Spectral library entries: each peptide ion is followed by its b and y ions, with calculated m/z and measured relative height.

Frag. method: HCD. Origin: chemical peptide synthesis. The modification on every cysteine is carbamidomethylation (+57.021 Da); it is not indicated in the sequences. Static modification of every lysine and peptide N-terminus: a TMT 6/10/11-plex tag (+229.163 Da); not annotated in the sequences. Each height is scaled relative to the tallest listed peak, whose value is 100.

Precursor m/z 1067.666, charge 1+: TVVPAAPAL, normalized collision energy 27
300.192: 11 "y3"
331.218: 4 "b1"
371.229: 3 "y4"
430.286: 20 "b2"
529.355: 100 "b3"
539.319: 21 "y6"
626.407: 2 "b4"
638.387: 5 "y7"
697.445: 20 "b5"
768.482: 73 "b6"
936.572: 4 "b8"

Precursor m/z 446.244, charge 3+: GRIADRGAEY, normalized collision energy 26
182.081: 94 "y1"
222.150: 47 "b2++"
314.211: 6 "b4++"
371.724: 100 "b5++"
449.775: 6 "b6++"
513.804: 6 "b8++"
578.325: 24 "b9++"
595.283: 53 "y5"
710.310: 12 "y6"
781.348: 18 "y7"
894.432: 29 "y8"

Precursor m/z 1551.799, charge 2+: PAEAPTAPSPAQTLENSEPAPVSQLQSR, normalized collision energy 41
175.119: 7 "y1"
262.151: 3 "y2"
327.223: 2 "b1"
390.210: 4 "y3"
398.260: 33 "b2"
503.294: 4 "y4"
527.303: 100 "b3"
598.340: 47 "b4"
631.352: 3 "y5"
695.393: 8 "b5"
718.384: 5 "y6"
796.440: 16 "b6"
817.453: 1 "y7"
867.477: 13 "b7"
914.505: 9 "y8"
985.543: 2 "y9"
1051.562: 3 "b9"
1082.595: 20 "y10"
1211.638: 1 "y11"
1298.670: 1 "y12"
1412.713: 2 "y13"

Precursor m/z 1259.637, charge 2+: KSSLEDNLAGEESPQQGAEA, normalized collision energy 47
219.098: 5 "y2"
475.215: 5 "y5"
587.428: 100 "b1"
674.460: 33 "b2"
737.419: 8 "b10++"
761.492: 43 "b3"
801.941: 5 "b11++"
874.576: 20 "b4"
1003.619: 25 "b5"
1118.646: 63 "b6"
1232.689: 45 "b7"
1345.773: 5 "b8"

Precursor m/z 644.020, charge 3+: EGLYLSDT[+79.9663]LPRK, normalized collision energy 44
315.218: 30 "y3++"
359.213: 36 "b1"
371.760: 29 "y4++"
376.276: 100 "y1"
416.234: 40 "b2"
529.318: 93 "b3"
629.430: 10 "y3"
692.382: 81 "b4"
805.466: 30 "b5"
892.498: 9 "b6"
1007.525: 16 "b7"